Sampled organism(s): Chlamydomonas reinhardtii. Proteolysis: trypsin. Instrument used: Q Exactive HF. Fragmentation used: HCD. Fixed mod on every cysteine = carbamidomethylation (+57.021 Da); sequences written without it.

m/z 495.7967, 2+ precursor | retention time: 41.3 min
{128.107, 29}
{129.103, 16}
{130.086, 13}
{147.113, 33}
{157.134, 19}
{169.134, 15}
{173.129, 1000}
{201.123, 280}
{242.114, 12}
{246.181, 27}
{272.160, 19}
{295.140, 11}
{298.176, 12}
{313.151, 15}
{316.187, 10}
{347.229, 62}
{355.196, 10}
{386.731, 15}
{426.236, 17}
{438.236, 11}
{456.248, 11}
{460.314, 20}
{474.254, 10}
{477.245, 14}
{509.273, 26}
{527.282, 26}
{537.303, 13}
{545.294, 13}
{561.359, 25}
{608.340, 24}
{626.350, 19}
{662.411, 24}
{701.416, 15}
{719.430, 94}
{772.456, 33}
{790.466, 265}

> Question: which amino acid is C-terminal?
Lysine, K.

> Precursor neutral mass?
Computed: 989.579 Da. Method: (m/z − 1.00728) × 2.

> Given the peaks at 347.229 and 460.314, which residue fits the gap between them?
With a residue mass of 113.084, leucine or isoleucine (L/I) matches the gap of 113.085.

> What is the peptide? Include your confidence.
1. SLAGTTLTVK - confident, 99%

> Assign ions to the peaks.
y1-H2O = 129.10, y1-NH3 = 130.09, y1 = 147.11, a2 = 173.13, b2 = 201.12, y2 = 246.18, b3 = 272.16, TTL-H2O internal = 298.18, TTL internal = 316.19, y3 = 347.23, y8-H2O²⁺ = 386.73, y4 = 460.31, y5 = 561.36, b7-H2O = 626.35, y6 = 662.41, y7-H2O = 701.42, y7 = 719.43, y8-H2O = 772.46, y8 = 790.47

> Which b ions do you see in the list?
b2 and b3.

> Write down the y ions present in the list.
y1, y2, y3, y4, y5, y6, y7 and y8.

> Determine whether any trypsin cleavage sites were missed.
Count: 0.

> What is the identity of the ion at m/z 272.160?
Ion b3 is the peak at m/z 272.160: the first 3 residues (SLA), charge 1+.